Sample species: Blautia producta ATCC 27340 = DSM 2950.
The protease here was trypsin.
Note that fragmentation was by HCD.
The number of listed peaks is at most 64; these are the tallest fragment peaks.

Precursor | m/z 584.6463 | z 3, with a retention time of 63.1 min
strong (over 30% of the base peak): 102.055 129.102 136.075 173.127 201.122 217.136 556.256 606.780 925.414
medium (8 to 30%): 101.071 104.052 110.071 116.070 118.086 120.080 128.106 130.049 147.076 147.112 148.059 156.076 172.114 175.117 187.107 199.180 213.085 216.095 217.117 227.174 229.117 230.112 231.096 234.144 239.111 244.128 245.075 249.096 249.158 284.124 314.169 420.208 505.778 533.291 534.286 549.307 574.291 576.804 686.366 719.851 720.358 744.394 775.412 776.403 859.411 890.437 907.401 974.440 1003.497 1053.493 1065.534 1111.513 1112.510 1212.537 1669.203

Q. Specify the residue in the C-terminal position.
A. That is arginine (R).

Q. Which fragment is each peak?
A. 173.127 -> a2, 201.122 -> b2, 556.256 -> y10++, 102.055 -> imm(E), 606.780 -> y11++, 974.440 -> y9, 776.403 -> y14++, 101.071 -> imm(Q), 110.071 -> imm(H), 574.291 -> y5, 1212.537 -> y11, 1112.510 -> y10 13C, 744.394 -> y7, 314.169 -> internal-IAE, 175.117 -> y1, 859.411 -> y8, 1111.513 -> y10, 1065.534 -> b10

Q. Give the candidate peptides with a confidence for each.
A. TVILITHDDGIAEQAR
Conf.: very strong, 99%

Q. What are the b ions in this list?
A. b2 and b10.

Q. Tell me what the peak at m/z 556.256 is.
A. m/z 556.256: y10++, the last 10 residues (HDDGIAEQAR), charge 2+.

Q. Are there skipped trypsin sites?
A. No missed cleavages.

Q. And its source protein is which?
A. ABC transporter ATP-binding protein (GXM18_01070, A0ABX6JFZ4), residues 196 to 211.